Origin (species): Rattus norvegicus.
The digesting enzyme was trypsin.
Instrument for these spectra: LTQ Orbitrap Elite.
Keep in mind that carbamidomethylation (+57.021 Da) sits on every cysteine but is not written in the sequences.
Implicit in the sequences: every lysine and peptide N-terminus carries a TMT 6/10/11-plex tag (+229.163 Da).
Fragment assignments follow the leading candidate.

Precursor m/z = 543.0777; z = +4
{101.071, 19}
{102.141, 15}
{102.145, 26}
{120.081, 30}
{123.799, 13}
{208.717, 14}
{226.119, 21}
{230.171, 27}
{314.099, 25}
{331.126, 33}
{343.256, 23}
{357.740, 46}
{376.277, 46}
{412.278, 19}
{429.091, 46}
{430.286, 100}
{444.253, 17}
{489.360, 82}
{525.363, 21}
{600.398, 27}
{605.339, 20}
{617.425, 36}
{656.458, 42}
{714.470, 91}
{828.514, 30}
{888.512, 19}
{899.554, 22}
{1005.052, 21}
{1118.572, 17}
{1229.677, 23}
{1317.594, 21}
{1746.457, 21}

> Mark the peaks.
y1 = 376.277, y2 = 489.360, y3 = 617.425, y4 = 714.470, y4^2+ = 357.740, b2 = 430.286, b4 = 656.458, b6 = 828.514, b7 = 899.554, b10 = 1229.677, y3-NH3 = 600.398, b2-H2O = 412.278, b3-H2O = 525.363, internal PQ = 226.119, internal SQD = 331.126, imm(Q) = 101.071, cleaved tag = 230.171

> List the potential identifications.
#1 VTILN(deam)GASQDLIPQLK (confidence 0.95)